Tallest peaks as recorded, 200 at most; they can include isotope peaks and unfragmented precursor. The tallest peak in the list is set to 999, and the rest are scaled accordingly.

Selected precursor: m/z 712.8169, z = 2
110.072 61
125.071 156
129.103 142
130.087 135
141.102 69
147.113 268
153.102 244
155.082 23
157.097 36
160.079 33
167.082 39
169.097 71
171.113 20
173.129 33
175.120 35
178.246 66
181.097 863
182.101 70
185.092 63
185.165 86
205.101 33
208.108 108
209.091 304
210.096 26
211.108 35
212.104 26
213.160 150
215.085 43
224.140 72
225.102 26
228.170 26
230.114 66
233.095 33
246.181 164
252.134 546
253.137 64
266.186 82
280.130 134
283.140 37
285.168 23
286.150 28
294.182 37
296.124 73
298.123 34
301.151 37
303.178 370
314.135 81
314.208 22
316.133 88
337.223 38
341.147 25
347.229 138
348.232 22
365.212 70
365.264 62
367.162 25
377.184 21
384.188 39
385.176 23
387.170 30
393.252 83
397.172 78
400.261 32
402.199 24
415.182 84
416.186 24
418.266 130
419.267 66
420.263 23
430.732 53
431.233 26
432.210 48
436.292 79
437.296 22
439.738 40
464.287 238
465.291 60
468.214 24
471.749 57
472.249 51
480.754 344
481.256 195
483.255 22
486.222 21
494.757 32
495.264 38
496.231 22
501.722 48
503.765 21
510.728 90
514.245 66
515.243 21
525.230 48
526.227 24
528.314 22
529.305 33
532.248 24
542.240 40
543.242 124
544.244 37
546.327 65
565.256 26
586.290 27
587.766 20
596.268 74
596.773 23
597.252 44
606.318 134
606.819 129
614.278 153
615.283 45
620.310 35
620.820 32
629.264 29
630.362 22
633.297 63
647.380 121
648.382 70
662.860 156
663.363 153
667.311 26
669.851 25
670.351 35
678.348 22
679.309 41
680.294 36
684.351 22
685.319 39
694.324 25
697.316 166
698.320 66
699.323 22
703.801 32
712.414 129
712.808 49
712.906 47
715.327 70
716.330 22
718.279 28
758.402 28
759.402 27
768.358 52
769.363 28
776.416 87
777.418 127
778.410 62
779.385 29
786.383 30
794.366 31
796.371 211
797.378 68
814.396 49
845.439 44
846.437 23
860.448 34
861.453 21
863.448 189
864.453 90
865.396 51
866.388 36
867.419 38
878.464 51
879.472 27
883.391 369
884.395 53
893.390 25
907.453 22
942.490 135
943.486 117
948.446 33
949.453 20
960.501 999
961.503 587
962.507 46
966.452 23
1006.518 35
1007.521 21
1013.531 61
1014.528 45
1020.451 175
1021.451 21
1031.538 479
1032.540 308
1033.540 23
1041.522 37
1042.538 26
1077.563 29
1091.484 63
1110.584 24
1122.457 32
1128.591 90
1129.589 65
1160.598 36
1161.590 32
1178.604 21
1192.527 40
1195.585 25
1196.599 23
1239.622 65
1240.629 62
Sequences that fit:
#1 MTTAHSYTNDQR	near certain, 99%
Formula: C57H89N19O22S; Error: +3.0 ppm; Explained intensity: 11%; Bond coverage: 8 of 11; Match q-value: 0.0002; Peptide ends: one end was not made by the enzyme; Order taken from the database: M1-T2, S6-Y7, N9-D10
Explained peaks:
ion	m/z
H immonium	110.072
y1	175.120
a2	205.101
b2-H2O	215.085
b2	233.095
y2-H2O	285.168
y2-NH3	286.150
y2	303.178
b3-H2O	316.133
b4-H2O	387.170
y8-H2O²⁺	501.722
y8²⁺	510.728
a5	514.245
y4	532.248
b5	542.240
y10-H2O²⁺	587.766
y5	633.297
y7	883.391
y7 M+1	884.395
b8	893.390
y8	1020.451
y8 M+1	1021.451
y9	1091.484
b10	1122.457
y10	1192.527

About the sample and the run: The origin of the sample is Moorella thermoacetica ATCC 39073. Proteins extracted with 1% SDS and 8 M urea, sonicated, trypsin digested, C18 spin column cleanup; EASY-nano-LC 1200 coupled to Orbitrap Fusion Lumos, DDA, label-free. Conditions of this sample: strain: ATCC 39073. Peptides were produced with trypsin as the protease. Data were collected with HCD fragmentation on Orbitrap Fusion Lumos.